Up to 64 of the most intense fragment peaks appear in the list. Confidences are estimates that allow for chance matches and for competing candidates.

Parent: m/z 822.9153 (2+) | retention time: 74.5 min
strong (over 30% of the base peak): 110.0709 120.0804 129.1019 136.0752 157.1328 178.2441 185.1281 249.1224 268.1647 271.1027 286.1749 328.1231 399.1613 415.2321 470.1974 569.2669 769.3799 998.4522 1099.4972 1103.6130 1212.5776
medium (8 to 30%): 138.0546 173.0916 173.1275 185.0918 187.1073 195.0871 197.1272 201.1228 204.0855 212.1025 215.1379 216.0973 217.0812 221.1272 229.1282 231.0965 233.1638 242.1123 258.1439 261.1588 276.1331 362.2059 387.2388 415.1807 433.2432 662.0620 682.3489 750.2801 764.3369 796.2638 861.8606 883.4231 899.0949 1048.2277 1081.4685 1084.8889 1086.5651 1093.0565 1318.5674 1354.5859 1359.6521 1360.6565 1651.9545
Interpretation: ALTFITDNSLVAAGHD
Match probability: 0.99
Calculated monoisotopic mass: 1643.8155 Da; Precursor mass error: +0.3 ppm; Matched intensity: 62%; Bond coverage: 13 of 15; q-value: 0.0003; Measured neutral mass: 1643.816 Da
Peak identities: 110.0709 -> imm H, 120.0804 -> imm F, 157.1328 -> a2, 173.1275 -> int(SL-CO), 185.1281 -> b2, 195.0871 -> int(GH), 197.1272 -> int(LT-H2O), 201.1228 -> int(SL), 215.1379 -> int(LT), 217.0812 -> int(TD), 221.1272 -> int(TF-CO), 233.1638 -> int(FI-CO), 249.1224 -> int(TF), 261.1588 -> int(FI), 268.1647 -> b3-H2O, 271.1027 -> y2, 286.1749 -> b3, 328.1231 -> y3, 362.2059 -> int(LTF), 399.1613 -> y4, 415.2321 -> b4-H2O, 433.2432 -> b4, 470.1974 -> y5, 569.2669 -> y6, 682.3489 -> y7, 769.3799 -> y8, 883.4231 -> y9, 998.4522 -> y10, 1099.4972 -> y11, 1212.5776 -> y12, 1359.6521 -> y13, 1360.6565 -> y13 M+1

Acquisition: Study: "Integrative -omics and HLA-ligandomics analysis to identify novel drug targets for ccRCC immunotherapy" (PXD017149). Derived from Homo sapiens. The sample: material: tumor tissue; clinical group: clear cell renal cell carcinoma; extract: HLA class II peptides (Tü39 and L243 immunoprecipitation). The workflow contained no protease digestion step. The spectra come from LTQ Orbitrap, and fragmentation was by HCD.